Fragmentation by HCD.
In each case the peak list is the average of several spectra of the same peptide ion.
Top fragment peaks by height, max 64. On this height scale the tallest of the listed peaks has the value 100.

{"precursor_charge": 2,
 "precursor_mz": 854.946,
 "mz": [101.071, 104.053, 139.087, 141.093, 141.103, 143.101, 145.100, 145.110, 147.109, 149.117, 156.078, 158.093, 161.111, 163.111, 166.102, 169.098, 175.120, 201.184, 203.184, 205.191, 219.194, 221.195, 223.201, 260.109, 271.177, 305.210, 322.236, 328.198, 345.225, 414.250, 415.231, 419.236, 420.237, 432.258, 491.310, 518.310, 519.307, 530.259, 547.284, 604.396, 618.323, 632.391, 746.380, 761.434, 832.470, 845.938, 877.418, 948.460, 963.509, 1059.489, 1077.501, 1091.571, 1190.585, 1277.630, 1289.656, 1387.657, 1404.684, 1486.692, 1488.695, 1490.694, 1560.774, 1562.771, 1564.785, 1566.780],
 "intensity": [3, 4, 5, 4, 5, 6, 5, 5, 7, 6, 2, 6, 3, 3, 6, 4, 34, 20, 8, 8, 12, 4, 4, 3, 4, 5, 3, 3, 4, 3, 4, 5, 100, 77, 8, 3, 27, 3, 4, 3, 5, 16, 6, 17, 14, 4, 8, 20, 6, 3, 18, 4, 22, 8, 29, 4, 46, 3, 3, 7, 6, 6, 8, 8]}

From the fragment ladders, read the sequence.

The 2+ precursor at m/z 854.946 corresponds to a neutral mass of 1707.877 Da.

y series, read from the C-terminus, beginning at water plus a proton (19.018):
y1 175.120: +156.102 = R
y3 345.225: +170.105 = a gap, perhaps A + V, or G + L/I
y4 432.258: +87.033 = S
y5 547.284: +115.026 = D
y6 618.323: +71.039 = A
y7 746.380: +128.057 = Q
y8 877.418: +131.038 = M
y9 948.460: +71.042 = A
y10 1077.501: +129.041 = E
y11 1190.585: +113.084 = L/I
y12 1289.656: +99.071 = V
Last y -> MH+ (whole peptide): 419.23 = D with the terminal +304.21

b-ion ladder, read starting at the N-terminus, from a single proton (1.007):
b1 420.237: +419.230 = D with the terminal +304.21
b2 519.307: +99.070 = V
b3 632.391: +113.084 = L/I
b4 761.434: +129.043 = E
b5 832.470: +71.036 = A
b6 963.509: +131.039 = M
b7 1091.571: +128.062 = Q
b9 1277.630: +186.059 = a gap, perhaps A + D, or E + G

Sequence with mass gaps: (itraq8)-DVLEAMQADS<170.105>R. Leu and Ile weigh the same, so both are written L.

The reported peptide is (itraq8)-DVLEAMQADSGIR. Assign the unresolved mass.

The gap of 170.105 is GI, calculated 170.106.
Whole peptide: calculated 1707.877 Da, measured 1707.877.

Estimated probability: 99%
Peak labels: y1 +R 175.120, y3 +GI 345.225, y4 +S 432.258, y5 +D 547.284, y6 +A 618.323, y7 +Q 746.380, y8 +M 877.418, y9 +A 948.460, y10 +E 1077.501, y11 +L 1190.585, y12 +V 1289.656, b1 +(itraq8)-D 420.237, b2 +V 519.307, b3 +L 632.391, b4 +E 761.434, b5 +A 832.470, b6 +M 963.509, b7 +Q 1091.571, b9 +AD 1277.630, y1-NH3 158.093, y2-NH3 271.177, y3-NH3 328.198, y4-H2O 414.250, y4-NH3 415.231, y5-NH3 530.259, y10-H2O 1059.489, b11-NH3 1404.684, a2 491.310, a3 604.396, parent-H2O++ 845.938, int MQ 260.109, immonium Q 101.071, immonium M 104.053, intact tag 305.210